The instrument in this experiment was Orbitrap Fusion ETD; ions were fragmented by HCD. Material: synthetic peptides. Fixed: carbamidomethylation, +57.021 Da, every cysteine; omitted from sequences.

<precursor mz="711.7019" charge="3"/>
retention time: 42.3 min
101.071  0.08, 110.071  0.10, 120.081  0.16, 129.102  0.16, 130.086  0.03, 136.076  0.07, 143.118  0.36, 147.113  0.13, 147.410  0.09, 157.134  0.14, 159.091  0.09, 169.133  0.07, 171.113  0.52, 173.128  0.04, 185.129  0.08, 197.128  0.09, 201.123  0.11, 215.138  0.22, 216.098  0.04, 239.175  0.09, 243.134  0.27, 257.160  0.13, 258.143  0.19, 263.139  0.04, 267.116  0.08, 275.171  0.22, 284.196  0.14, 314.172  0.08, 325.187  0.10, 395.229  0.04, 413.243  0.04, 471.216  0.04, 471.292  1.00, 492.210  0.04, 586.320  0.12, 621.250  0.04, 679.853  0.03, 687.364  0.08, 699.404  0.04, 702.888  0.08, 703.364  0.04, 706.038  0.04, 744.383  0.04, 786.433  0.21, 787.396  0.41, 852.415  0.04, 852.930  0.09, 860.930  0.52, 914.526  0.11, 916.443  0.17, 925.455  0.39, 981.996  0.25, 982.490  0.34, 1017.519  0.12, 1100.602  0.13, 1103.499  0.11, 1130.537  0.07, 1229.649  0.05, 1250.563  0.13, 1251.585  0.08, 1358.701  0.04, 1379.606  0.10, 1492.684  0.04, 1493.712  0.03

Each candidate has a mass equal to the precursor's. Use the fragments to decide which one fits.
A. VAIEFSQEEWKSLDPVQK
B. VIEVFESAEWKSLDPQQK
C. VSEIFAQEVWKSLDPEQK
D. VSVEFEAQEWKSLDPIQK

Option A.

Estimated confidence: 99%
Assigned peaks:
| m/z | ion |
|---|---|
| 101.071 | imm. Q |
| 120.081 | imm. F |
| 129.102 | y_1-H2O |
| 130.086 | y_1-NH3 |
| 143.118 | a_2 |
| 147.113 | y_1 |
| 157.134 | AI-CO internal |
| 159.091 | imm. W |
| 169.133 | PV-CO internal |
| 171.113 | b_2 |
| 173.128 | SL-CO internal |
| 185.129 | AI internal |
| 197.128 | PV internal |
| 201.123 | SL internal |
| 215.138 | IE-CO internal |
| 216.098 | SQ internal |
| 243.134 | IE internal |
| 257.160 | y_2-H2O |
| 258.143 | y_2-NH3 |
| 275.171 | y_2 |
| 284.196 | b_3 |
| 314.172 | AIE internal |
| 325.187 | PVQ internal |
| 395.229 | b_4-H2O |
| 413.243 | b_4 |
| 471.292 | y_4 |
| 492.210 | EFSQ internal |
| 586.320 | y_5 |
| 679.853 | y_11^2+ |
| 699.404 | y_6 |
| 786.433 | y_7 |
| 787.396 | y_13^2+ |
| 852.415 | y_14-NH3^2+ |
| 860.930 | y_14^2+ |
| 914.526 | y_8 |
| 916.443 | y_15-H2O^2+ |
| 925.455 | y_15^2+ |
| 981.996 | y_16^2+ |
| 982.490 | y_16^2+ M+1 |
| 1017.519 | y_17^2+ |
| 1100.602 | y_9 |
| 1229.649 | y_10 |
| 1358.701 | y_11 |